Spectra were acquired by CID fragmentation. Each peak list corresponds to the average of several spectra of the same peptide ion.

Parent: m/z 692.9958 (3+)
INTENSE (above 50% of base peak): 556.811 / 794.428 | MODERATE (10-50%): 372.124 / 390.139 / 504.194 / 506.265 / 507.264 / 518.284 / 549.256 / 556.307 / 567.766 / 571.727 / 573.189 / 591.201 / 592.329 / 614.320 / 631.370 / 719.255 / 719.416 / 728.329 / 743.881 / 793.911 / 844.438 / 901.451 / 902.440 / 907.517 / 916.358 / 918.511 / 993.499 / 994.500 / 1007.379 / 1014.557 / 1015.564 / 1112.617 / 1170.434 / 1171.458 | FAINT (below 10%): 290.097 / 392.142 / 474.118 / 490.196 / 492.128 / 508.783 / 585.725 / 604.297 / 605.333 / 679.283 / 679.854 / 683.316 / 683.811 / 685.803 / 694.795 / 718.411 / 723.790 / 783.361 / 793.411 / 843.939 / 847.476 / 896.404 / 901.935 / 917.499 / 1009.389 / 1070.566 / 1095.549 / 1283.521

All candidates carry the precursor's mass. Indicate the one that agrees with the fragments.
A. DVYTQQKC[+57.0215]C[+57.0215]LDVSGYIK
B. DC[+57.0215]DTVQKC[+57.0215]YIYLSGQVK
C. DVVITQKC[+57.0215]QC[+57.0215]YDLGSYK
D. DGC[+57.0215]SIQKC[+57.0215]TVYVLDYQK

B; DC[+57.0215]DTVQKC[+57.0215]YIYLSGQVK. Series b and y, matched ions: 0 for A, 19 for B, 0 for C and 1 for D.

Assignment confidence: 99%
Annotated peaks:
474.118	b4-18
492.128	b4
504.194	b8(2+)
518.284	y5
573.189	b5-18
585.725	b9(2+)
591.201	b5
631.370	y6
679.854	y11(2+)
719.255	b6
723.790	b11(2+)
743.881	y12(2+)
793.411	y13(2+)
793.911	y13(2+)+i
794.428	y7
843.939	y14(2+)
844.438	y14(2+)+i
901.451	y15(2+)
907.517	y8
1007.379	b8
1070.566	y9
1170.434	b9
1283.521	b10